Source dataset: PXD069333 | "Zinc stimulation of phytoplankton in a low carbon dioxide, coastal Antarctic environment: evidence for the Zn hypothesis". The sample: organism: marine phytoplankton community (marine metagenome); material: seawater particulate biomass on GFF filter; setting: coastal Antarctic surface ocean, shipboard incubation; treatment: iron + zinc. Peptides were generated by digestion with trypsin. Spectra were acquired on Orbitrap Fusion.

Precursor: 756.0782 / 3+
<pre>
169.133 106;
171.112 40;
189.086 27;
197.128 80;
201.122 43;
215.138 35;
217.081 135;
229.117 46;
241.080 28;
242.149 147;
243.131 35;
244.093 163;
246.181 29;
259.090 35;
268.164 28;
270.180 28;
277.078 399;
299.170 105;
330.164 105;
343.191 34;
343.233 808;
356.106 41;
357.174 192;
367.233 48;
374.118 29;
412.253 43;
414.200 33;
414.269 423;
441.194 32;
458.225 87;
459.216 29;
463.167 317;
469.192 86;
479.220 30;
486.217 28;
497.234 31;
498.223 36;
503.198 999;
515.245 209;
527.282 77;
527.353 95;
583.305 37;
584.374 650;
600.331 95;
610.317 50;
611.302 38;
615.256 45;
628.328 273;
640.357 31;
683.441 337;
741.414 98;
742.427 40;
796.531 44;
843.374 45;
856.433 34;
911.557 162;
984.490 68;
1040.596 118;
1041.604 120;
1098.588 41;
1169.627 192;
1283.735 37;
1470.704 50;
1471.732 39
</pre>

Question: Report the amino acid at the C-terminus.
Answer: K = lysine.

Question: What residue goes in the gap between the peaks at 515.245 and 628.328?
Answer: Spacing 113.083 -> leucine or isoleucine (L/I), residue mass 113.084.

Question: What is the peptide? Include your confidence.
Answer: {"TDIQGIIDQLEEDLVGLAPVK": "almost certain, 99%"}

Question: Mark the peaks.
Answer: 343.23 y(3), 584.37 y(6), 414.27 y(4), 683.44 y(7), 628.33 b(6), 515.25 b(5), 1169.63 y(11), 357.17 int(DIQ), 244.09 int(DQ), 911.56 y(9), 242.15 int(IQ), 217.08 b(2), 1041.60 y(10)+i, 1040.60 y(10), 169.13 int(PV-CO), 299.17 int(IQG), 330.16 b(3), 741.41 b(7), 600.33 a(6), 527.35 y(5), 458.23 b(4), 197.13 int(PV), 984.49 b(9), 1470.70 b(13), 610.32 b(6)-H2O, 229.12 int(DI), 796.53 y(8), 412.25 int(IQGI), 201.12 int(DI-CO), 356.11 int(EED-H2O), 171.11 int(GI), 611.30 b(6)-NH3, 498.22 b(5)-NH3, 259.09 int(EE), 215.14 int(LE-CO), 243.13 int(LE), 856.43 b(8), 414.20 int(DIQG), 441.19 b(4)-NH3, 497.23 b(5)-H2O, 246.18 y(2), 374.12 int(EED), 486.22 int(DQLE), 270.18 int(LVG), 241.08 int(EE-H2O), 268.16 int(APV), 189.09 a(2)

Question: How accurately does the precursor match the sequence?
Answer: The calculated value is m/z 756.0774, and the resulting error is +1.0 ppm.

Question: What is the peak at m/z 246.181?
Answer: Ion y(2) is the peak at m/z 246.181: the last 2 residues (VK), charge 1+.